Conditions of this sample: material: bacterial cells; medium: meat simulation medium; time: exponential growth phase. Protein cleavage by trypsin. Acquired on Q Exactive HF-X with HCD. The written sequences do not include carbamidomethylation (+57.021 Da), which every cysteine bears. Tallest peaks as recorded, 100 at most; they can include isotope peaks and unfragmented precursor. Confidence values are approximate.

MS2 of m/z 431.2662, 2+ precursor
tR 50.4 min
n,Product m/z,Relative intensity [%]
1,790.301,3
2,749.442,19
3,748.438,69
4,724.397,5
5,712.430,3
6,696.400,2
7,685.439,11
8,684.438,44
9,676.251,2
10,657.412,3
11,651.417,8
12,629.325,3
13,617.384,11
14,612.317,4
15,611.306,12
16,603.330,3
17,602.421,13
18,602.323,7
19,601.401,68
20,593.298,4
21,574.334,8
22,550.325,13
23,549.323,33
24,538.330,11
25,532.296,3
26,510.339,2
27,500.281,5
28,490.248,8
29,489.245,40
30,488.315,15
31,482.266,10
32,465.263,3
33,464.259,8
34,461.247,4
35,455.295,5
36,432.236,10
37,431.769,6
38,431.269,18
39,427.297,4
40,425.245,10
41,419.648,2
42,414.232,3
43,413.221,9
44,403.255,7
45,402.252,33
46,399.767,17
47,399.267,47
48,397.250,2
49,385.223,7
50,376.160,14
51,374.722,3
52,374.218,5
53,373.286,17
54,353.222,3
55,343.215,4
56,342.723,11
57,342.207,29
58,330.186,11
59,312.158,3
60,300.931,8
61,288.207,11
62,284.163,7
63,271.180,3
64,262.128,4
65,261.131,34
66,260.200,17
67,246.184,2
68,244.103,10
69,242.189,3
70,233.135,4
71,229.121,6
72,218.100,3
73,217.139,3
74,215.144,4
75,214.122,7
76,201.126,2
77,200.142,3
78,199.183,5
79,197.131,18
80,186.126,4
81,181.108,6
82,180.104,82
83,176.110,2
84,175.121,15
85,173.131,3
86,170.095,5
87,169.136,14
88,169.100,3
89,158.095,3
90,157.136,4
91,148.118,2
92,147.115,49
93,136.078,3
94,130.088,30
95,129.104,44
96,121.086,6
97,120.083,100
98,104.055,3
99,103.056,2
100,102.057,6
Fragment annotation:
104.055 → M immonium
129.104 → y1-H2O
130.088 → y1-NH3
147.115 → y1
148.118 → y1 isotope
197.131 → b2-CH4SO
233.135 → a2
242.189 → y2-H2O
260.200 → y2
261.131 → b2
342.207 → internal LDL
373.286 → y3
374.218 → b3
376.160 → internal M(ox)LD
399.267 → parent-CH4SO 2+
399.767 → parent-CH4SO 2+ isotope
425.245 → b4-CH4SO
431.269 → parent 2+
431.769 → parent 2+ isotope
455.295 → internal LDLI
461.247 → a4
488.315 → y4
489.245 → b4
490.248 → b4 isotope
538.330 → b5-CH4SO
601.401 → y5
651.417 → b6-CH4SO
684.438 → y6-CH4SO
685.439 → y6-CH4SO isotope
748.438 → y6
749.442 → y6 isotope
Top hit: IM(ox)LDLIK
Certainty: 99%
Modifications: oxidation on M2
Calculated mass: 860.5041 Da
Error: +15.9 ppm
Intensity explained: 52%
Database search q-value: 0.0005
Precursor neutral mass: 860.518 Da
Residues whose order the peaks leave open: none